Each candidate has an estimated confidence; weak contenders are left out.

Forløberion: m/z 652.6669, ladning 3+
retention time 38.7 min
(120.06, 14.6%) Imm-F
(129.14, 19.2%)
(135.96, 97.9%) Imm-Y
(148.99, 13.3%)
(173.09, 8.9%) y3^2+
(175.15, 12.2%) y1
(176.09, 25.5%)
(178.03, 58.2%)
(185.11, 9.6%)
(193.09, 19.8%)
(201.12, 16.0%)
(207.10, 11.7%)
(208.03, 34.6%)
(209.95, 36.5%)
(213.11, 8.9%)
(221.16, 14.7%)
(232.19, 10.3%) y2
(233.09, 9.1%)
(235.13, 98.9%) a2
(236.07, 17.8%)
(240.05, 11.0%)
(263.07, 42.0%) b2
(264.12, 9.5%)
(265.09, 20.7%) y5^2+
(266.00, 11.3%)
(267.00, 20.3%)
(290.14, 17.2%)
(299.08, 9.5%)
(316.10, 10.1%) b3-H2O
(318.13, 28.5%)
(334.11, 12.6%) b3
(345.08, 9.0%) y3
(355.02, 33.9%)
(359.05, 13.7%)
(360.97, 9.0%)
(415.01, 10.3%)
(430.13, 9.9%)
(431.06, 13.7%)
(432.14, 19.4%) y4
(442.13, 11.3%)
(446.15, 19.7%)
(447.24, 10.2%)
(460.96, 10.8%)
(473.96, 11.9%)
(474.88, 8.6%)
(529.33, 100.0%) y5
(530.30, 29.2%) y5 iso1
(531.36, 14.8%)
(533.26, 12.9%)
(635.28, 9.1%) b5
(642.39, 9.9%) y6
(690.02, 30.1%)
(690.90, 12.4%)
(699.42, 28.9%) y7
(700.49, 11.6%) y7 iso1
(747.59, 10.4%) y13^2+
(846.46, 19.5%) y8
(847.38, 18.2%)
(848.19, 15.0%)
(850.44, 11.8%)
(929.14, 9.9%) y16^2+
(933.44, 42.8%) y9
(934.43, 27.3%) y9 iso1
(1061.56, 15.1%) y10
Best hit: VYAED[Carbamidomethyl]PYKSFGLPSIGR 55%; else VYAE[Carbamidomethyl]DPYKSFGLPSIGR 15%
The site of the modification is ambiguous.

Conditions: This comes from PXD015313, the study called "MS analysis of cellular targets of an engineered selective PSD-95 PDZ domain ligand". Sampled organism(s): Rattus norvegicus. Recorded for this sample: strain: Sprague-Dawley; material: brain lysate pull-down; extract: streptavidin pull-down, in-gel tryptic digest. enzyme=trypsin. Recorded with HCD fragmentation (instrument: Orbitrap Fusion Lumos). Fragment tolerance: 0.5 m/z.